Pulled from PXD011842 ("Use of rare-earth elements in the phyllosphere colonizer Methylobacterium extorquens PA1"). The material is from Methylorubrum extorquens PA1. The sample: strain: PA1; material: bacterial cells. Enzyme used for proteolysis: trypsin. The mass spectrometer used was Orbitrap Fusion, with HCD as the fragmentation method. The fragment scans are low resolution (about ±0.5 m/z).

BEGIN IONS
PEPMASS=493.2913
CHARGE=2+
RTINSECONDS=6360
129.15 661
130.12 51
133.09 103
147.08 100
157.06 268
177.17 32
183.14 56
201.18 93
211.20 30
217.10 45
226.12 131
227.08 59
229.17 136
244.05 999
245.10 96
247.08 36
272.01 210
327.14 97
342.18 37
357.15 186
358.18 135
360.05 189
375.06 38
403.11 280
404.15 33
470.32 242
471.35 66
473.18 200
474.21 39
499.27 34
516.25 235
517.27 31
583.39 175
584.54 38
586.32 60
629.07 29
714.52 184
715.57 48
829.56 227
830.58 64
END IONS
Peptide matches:
1. (carb)-LDMILIPK [0.90]
Mods: carbamylation on the N-terminus | Elemental formula: C45H80N10O12S | Calculated monoisotopic mass: 984.5678 Da | Bonds covered: 6 of 7 | Taxon: Methylorubrum extorquens | Order taken from the database: I6-P7
Assignments:
| m/z | ion |
|---|---|
| 147.08 | y1 |
| 357.15 | y3 |
| 470.32 | y4 |
| 583.39 | y5 |
| 714.52 | y6 |
| 829.56 | y7 |
| 157.06 | b1 |
| 272.01 | b2 |
| 403.11 | b3 |
| 516.25 | b4 |
| 226.12 | y2-H2O |
| 129.15 | a1 |
| 375.06 | a3 |
| 244.05 | a2 or y2 |
| 404.15 | b3 iso1 |
| 471.35 | y4 iso1 |
| 517.27 | b4 iso1 |
| 584.54 | y5 iso1 |
| 715.57 | y6 iso1 |
| 830.58 | y7 iso1 |